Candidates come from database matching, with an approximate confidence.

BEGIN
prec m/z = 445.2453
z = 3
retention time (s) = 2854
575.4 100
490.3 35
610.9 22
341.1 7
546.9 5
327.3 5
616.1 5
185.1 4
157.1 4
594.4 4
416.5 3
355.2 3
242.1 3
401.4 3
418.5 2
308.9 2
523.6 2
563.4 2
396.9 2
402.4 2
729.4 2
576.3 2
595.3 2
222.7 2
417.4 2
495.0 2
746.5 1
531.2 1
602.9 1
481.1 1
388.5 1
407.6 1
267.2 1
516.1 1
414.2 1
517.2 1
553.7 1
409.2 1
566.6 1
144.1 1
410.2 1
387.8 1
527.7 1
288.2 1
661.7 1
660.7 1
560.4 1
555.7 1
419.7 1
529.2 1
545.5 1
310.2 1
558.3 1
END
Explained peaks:
308.9  y5(2+)
490.3  y8(2+)
546.9  y9(2+)
575.4  y10(2+)
610.9  y11(2+)
185.1  b2
242.1  b3
355.2  b4
Best match: LAGIFTDGDLRR [high, 99%]
Mods: none | Molecular formula: C58H96N18O18 | Calculated monoisotopic mass: 1332.7150 Da | Precursor error: -0.7 ppm | Bond coverage: 5 of 11 | Residues the ladder does not order: F5-D7, G8-R12

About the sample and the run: The protein sample was treated with trypsin for digestion. The fragment scans are low resolution (about ±0.5 m/z).